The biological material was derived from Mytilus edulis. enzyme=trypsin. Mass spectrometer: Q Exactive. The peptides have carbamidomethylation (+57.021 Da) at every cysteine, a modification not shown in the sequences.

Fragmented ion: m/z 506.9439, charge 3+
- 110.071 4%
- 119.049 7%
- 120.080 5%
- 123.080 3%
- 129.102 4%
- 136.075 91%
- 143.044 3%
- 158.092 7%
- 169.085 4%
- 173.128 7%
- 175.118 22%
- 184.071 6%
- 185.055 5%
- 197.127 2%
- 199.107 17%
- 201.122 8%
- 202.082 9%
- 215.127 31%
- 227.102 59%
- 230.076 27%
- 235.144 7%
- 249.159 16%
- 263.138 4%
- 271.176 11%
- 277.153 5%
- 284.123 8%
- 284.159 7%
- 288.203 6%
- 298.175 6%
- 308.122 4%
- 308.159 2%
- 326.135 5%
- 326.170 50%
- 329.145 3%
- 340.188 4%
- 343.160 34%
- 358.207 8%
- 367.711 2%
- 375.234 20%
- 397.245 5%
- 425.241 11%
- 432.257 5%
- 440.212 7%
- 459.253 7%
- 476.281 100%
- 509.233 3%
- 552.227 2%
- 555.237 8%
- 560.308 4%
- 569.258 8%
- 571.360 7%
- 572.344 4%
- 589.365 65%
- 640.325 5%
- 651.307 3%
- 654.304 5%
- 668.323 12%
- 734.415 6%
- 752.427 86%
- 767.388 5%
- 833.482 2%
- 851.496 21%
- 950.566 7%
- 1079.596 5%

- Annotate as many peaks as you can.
  immonium Y 136.08
y1-NH3+ 158.09
internal SI-CO 173.13
y1+ 175.12
internal PE-CO 199.11
internal SI 201.12
a2+ 202.08
internal PE 227.10
b2+ 230.08
internal VY-CO 235.14
internal YL-CO 249.16
internal VY 263.14
y2-NH3+ 271.18
internal YL 277.15
y2+ 288.20
b3-NH3+ 326.14
internal DLP 326.17
internal LPE 340.19
b3+ 343.16
y3-NH3+ 358.21
y6-H2O++ 367.71
y3+ 375.23
internal PEVV 425.24
b4+ 440.21
y4-NH3+ 459.25
y4+ 476.28
b5-NH3+ 552.23
b5+ 569.26
y5-H2O+ 571.36
y5-NH3+ 572.34
y5+ 589.37
a6+ 640.33
b6+ 668.32
y6-H2O+ 734.42
y6+ 752.43
b7+ 767.39
y7-H2O+ 833.48
y7+ 851.50
y8+ 950.57

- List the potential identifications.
  NDLPEVVYLTSIR
Conf.: confident, 99%

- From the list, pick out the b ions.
  b2, b3, b4, b5, b6 and b7.

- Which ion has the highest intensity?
  It is y4+ at m/z 476.281: the last 4 residues (TSIR), charge 1+.